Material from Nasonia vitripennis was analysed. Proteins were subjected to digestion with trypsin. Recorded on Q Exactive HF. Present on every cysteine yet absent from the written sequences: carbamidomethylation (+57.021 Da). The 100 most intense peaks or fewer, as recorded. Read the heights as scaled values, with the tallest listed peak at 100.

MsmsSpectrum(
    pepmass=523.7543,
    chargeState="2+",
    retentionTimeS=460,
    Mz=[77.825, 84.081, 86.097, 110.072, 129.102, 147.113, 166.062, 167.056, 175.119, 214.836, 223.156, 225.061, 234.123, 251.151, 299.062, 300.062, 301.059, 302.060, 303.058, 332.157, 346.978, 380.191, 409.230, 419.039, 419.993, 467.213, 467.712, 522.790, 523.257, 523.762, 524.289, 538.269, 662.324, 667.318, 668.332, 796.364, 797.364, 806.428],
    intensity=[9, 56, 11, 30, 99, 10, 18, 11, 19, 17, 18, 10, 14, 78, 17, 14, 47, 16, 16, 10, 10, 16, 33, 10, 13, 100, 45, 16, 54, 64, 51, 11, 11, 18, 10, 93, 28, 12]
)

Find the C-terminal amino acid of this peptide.
Arginine, i.e. R.

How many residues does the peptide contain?
It contains 8 residues.

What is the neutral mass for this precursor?
A neutral mass of 1045.494 Da follows from (m/z − 1.00728) × 2.

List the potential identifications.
{"LHEEEPHR": 0.99}

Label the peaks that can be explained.
Imm-L/I = 86.097, Imm-H = 110.072, y1 = 175.119, a2 = 223.156, b2 = 251.151, b3 = 380.191, y3 = 409.230, y7^2 = 467.213, y7^2 isotope = 467.712, y4 = 538.269, y5 = 667.318, y6 = 796.364, y6 isotope = 797.364